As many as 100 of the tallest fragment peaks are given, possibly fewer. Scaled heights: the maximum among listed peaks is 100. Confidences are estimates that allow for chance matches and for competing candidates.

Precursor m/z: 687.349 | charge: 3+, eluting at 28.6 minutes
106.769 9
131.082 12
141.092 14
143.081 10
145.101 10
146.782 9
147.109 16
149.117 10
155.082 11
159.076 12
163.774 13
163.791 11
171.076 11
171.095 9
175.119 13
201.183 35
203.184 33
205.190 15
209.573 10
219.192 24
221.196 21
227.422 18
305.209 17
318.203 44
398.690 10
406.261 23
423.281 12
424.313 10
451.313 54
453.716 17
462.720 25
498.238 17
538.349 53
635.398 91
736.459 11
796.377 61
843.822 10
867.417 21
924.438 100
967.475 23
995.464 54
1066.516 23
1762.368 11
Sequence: [iTRAQ8plex]-TW[Dioxidation]GDAGAASGGGTPSK[iTRAQ8plex]
How sure: 85%
Chemical formula: C73[13C]14H138N24[15N]2O31
Monoisotopic mass: 2059.0432 Da
Matched intensity: 60%
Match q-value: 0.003
Observed mass: 2059.025 Da
Order not shown by the fragments: W2-D4, S9-G12
Matched peaks: 131.082 -> int. AS-CO; 143.081 -> int. AA; 159.076 -> int. AS; 305.209 -> intact tag; 318.203 -> y3++; 406.261 -> b1; 451.313 -> y1; 538.349 -> y2; 635.398 -> y3; 736.459 -> y4; 796.377 -> b4; 867.417 -> b5; 924.438 -> b6; 967.475 -> a7; 995.464 -> b7; 1066.516 -> b8

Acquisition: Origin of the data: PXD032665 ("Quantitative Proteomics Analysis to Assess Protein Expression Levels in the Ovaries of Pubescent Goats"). This sample is of Capra hircus origin. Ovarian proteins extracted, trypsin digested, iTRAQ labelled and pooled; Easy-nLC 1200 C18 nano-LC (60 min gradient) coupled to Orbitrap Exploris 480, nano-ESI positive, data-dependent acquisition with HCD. The sample: strain: Anhui white goat; material: ovary; itraq mix: prepubertal and pubertal ovaries. Proteins were digested with trypsin.